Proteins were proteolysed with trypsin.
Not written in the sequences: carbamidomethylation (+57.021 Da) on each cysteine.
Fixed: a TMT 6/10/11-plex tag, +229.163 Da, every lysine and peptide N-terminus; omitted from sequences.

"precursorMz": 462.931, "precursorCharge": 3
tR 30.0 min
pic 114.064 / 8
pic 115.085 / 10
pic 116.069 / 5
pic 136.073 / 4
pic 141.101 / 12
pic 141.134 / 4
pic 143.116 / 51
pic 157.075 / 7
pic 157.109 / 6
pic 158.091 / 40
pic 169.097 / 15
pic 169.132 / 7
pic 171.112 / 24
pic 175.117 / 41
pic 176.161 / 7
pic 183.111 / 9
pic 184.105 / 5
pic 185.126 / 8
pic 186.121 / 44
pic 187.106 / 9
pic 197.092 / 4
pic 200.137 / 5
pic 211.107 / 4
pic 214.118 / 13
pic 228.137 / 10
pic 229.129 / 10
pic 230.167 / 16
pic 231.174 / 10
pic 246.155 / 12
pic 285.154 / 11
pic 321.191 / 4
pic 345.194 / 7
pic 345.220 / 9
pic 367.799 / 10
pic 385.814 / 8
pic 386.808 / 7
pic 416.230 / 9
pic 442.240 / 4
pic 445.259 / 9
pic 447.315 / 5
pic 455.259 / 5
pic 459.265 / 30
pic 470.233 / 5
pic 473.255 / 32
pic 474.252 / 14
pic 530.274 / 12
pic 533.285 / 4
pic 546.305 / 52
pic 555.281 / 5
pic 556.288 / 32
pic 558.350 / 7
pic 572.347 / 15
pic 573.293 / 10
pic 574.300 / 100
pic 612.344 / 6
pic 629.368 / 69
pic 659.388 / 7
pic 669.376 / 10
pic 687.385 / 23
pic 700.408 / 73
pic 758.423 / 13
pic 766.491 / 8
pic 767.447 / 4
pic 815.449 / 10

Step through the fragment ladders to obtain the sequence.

A neutral mass of 1385.771 Da follows from the precursor at m/z 462.931 with charge 3+.

y ions, from the C-terminus, starting at water plus a proton (19.018):
y1 175.117: +156.099 = R
y2 246.155: +71.038 = A
y3 345.220: +99.065 = V
y4 459.265: +114.045 = N
y5 572.347: +113.082 = L/I
y6 629.368: +57.021 = G
y7 700.408: +71.040 = A
Going from the last y ion to the whole peptide (MH+): 686.37 = an unassigned stretch

The b ladder begins at 1.007 (a proton) and is read from the N-terminus:
b1 345.194: +344.187 = D with the terminal +229.16
b2 416.230: +71.036 = A
b3 473.255: +57.025 = G
b4 574.300: +101.045 = T
b5 687.385: +113.085 = L/I
b6 758.423: +71.038 = A
b7 815.449: +57.026 = G

DAGTIAGLNVAR, calculated mass 1385.783 Da, is the peptide that was matched. These steps cannot tell L from I.

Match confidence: 99%
Marked peaks: 175.117 = y1 +R; 246.155 = y2 +A; 345.220 = y3 +V; 459.265 = y4 +N; 572.347 = y5 +L; 629.368 = y6 +G; 700.408 = y7 +A; 345.194 = b1 +D; 416.230 = b2 +A; 473.255 = b3 +G; 574.300 = b4 +T; 687.385 = b5 +I; 758.423 = b6 +A; 815.449 = b7 +G; 157.109 = y1-H2O; 158.091 = y1-NH3; 229.129 = y2-NH3; 442.240 = y4-NH3; 612.344 = y6-NH3; 556.288 = b4-H2O; 669.376 = b5-H2O; 445.259 = a3; 546.305 = a4; 659.388 = a5; 143.116 = internal GL-CO; 171.112 = internal GL; 185.126 = internal IA; 186.121 = internal NV-CO; 214.118 = internal NV; 285.154 = internal GLN; 230.167 = cleaved tag